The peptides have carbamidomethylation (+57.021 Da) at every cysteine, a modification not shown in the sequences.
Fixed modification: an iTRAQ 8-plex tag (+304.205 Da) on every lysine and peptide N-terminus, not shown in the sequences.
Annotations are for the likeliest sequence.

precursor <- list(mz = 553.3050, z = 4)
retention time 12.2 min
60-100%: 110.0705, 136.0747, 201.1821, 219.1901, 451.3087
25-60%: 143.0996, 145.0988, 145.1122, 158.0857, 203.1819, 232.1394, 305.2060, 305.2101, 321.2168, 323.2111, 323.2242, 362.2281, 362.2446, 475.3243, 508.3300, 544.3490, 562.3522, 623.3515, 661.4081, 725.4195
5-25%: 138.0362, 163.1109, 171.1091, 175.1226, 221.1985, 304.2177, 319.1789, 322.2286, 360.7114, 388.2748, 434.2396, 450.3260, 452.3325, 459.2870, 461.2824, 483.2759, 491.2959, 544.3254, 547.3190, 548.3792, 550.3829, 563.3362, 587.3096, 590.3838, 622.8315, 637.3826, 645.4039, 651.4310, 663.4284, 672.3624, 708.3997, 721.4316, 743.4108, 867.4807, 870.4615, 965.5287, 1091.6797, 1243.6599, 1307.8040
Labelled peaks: 110.0705 = immonium H, 136.0747 = immonium Y, 232.1394 = y2, 305.2101 = cleaved tag, 362.2281 = b1, 475.3243 = b2, 483.2759 = y6++, 544.3490 = b3-H2O, 562.3522 = b3, 587.3096 = y8++, 622.8315 = y9++, 623.3515 = b10++, 672.3624 = y10++, 725.4195 = b4, 743.4108 = y12++, 867.4807 = b6, 965.5287 = y6
Sequences that fit:
1) GISYAAVAAHADKN(deam)GR (prob. 0.95)
Modifications: deamidation on N14
Theoretical neutral mass: 2209.2065 Da
Error: -7.0 ppm
Share of listed intensity explained: 31%
Backbone bonds with an ion: 9 of 15
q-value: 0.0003
Measured neutral mass: 2209.191 Da
Stretches of unproven order: A9-H10, A11-N14, G15-R16

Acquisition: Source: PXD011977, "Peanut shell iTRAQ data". The sample is from Arachis hypogaea. Sample details: run type: fraction series; material: shell; extract: high-pH reversed-phase peptide fraction; itraq channels: mixed treatment conditions. The digesting enzyme was trypsin. The measurements were made on TripleTOF 5600.